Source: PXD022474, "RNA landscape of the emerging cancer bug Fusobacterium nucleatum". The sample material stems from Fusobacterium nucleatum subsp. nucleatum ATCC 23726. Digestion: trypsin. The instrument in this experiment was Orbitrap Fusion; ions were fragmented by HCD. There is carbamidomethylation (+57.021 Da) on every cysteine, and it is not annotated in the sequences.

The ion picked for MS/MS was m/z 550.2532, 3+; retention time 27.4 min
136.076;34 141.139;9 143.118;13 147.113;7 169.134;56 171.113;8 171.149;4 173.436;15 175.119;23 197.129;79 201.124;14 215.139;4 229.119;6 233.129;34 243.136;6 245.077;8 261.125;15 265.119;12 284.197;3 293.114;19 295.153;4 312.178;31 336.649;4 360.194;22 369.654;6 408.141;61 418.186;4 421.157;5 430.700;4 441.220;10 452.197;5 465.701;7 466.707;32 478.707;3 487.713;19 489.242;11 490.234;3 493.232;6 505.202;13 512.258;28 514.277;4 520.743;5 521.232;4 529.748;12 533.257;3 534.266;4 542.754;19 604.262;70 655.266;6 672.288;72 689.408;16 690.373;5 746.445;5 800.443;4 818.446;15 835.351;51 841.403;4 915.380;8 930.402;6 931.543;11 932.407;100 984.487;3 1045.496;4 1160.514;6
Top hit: (+26.02)-VAYEDIPYCAEHR
Chance of being right: 90%
Close rivals: none in contention
Modifications: an acetaldehyde adduct on the N-terminus
Precursor mass error: +1.6 ppm
Bond coverage: 11 of 12
Source protein: ABC transporter, solute-binding protein (HMPREF0397_0709, D5RBX4)
Residues: 327-339
Taxon: Fusobacterium nucleatum
Fragment assignments:
m/z 932.407: y_7
m/z 197.129: b_2
m/z 672.288: y_5
m/z 604.262: b_5
m/z 408.141: int YED
m/z 169.134: a_2
m/z 835.351: y_6
m/z 233.129: int PY-CO
m/z 136.076: immonium Y
m/z 466.707: y_7^2
m/z 312.178: y_2
m/z 512.258: y_4
m/z 175.119: y_1
m/z 360.194: b_3
m/z 293.114: int YE
m/z 261.125: int PY
m/z 201.124: int DI-CO
m/z 265.119: int YE-CO
m/z 441.220: y_3
m/z 915.380: y_7-NH3
m/z 245.077: int ED
m/z 1160.514: y_9
m/z 229.119: int DI
m/z 655.266: y_5-NH3
m/z 421.157: int PYC
m/z 418.186: y_6^2
m/z 336.649: y_5^2
m/z 1045.496: y_8
m/z 295.153: y_2-NH3